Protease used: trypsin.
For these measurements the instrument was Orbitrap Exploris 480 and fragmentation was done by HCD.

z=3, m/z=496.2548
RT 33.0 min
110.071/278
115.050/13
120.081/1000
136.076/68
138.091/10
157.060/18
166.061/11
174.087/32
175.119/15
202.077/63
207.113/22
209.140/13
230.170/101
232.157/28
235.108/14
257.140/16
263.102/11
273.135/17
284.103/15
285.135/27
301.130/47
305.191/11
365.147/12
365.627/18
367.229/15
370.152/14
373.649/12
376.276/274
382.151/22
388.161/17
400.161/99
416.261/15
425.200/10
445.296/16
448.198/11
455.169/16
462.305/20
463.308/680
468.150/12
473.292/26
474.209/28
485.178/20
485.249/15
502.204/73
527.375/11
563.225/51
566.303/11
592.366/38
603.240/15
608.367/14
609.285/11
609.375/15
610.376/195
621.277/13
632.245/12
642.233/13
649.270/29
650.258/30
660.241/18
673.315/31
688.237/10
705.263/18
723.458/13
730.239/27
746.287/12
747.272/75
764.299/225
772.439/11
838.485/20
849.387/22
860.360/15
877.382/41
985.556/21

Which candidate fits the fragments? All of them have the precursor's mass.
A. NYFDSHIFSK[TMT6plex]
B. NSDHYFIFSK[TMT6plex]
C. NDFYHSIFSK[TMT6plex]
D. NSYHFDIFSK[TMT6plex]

(D)
How many b and y ions does each candidate match? 7 for A, 7 for B, 7 for C and 12 for D.

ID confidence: 99%
What each peak is:
y1 376.276
y2 463.308
y2^2+ 232.157
y3 610.376
y4 723.458
y5 838.485
y6 985.556
b3 365.147
b4 502.204
b5 649.270
b6 764.299
b7 877.382
y2-H2O 445.296
y3-H2O 592.366
b4-NH3 485.178
b5-NH3 632.245
b6-H2O 746.287
b6-NH3 747.272
b6-H2O^2+ 373.649
b7-NH3 860.360
a2 174.087
a4 474.209
a5 621.277
a7 849.387
internal FS-CO 207.113
internal FS 235.108
internal HF-CO 257.140
internal FD 263.102
internal YH-CO 273.135
internal HF 285.135
internal YH 301.130
internal SYH-H2O 370.152
internal SYH 388.161
internal HFD 400.161
internal YHF 448.198
internal YHFD 563.225
imm. H 110.071
imm. F 120.081
imm. Y 136.076
intact tag 230.170